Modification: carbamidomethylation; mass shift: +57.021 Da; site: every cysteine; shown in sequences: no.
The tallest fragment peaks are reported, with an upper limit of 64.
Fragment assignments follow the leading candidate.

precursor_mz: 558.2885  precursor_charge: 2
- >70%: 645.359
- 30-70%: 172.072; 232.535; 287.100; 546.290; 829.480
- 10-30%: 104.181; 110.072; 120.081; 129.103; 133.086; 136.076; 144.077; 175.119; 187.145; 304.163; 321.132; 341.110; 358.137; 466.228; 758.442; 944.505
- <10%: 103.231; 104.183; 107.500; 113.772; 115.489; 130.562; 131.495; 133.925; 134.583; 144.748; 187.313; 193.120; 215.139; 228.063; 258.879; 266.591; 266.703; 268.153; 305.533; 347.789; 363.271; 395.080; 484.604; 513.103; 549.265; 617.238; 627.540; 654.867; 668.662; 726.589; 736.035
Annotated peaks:
ion	m/z
y5	645.359
y4	546.290
b3	287.100
y7	829.480
b2	172.072
y6	758.442
b4	358.137
y2	304.163
y1	175.119
b4-NH3	341.110
y8	944.505
a2	144.077
Call: NGDALVLEER [0.99]
Bond coverage: 7 of 9 | Protein match: Contactin-3 (Cntn3, Q07409) | Organism: Mus musculus | Precursor neutral mass: 1114.562 Da

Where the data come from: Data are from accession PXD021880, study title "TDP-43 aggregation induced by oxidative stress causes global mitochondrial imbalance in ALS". Origin (species): Mus musculus. For digestion, trypsin was used. The data come from Q Exactive HF. Peaks come from MaxQuant's processed lists, in which most multiply charged fragments are given as 1+.